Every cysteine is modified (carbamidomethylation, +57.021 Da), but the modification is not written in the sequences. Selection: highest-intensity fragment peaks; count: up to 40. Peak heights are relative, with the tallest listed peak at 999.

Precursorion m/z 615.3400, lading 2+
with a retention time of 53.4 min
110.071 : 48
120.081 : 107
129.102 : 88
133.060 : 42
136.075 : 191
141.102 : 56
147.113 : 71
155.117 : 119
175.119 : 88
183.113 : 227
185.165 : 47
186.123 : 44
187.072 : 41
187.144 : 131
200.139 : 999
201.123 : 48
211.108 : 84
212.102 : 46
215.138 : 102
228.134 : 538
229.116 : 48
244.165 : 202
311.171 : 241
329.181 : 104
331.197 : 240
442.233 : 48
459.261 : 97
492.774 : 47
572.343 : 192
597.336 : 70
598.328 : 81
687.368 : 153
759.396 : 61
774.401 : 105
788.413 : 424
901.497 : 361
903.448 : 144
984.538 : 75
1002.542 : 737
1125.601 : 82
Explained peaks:
- a2, 200.139
- y9, 1002.542
- b2, 228.134
- y7, 788.413
- y8, 901.497
- b3-H2O, 311.171
- y3, 331.197
- y2, 244.165
- y5, 572.343
- y6, 687.368
- internal LT-CO, 187.144
- b3, 329.181
- internal LT, 215.138
- y4, 459.261
- y1-H2O, 129.102
- b2-NH3, 211.108
- y9-H2O, 984.538
- y1, 147.113
- internal DL, 229.116
- internal DL-CO, 201.123
- y4-NH3, 442.233
- y9-H2O++, 492.774
Match: NLTLTDLQSPK
Estimated confidence: confident
PTMs: none
Elemental formula: C53H92N14O19
Calculated mass: 1228.6663 Da
Matched intensity: 76%
Cleavages seen: 9 of 10
Species: Homo sapiens
Neutral mass: 1228.665 Da

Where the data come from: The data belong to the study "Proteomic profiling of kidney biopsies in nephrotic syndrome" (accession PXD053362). Sample species: Homo sapiens. Sample conditions: material: laser-microdissected kidney biopsy tissue (FFPE); clinical group: idiopathic nephrotic syndrome. The peptides result from digestion with trypsin. Which instrument and fragmentation? Orbitrap Exploris 480 and HCD.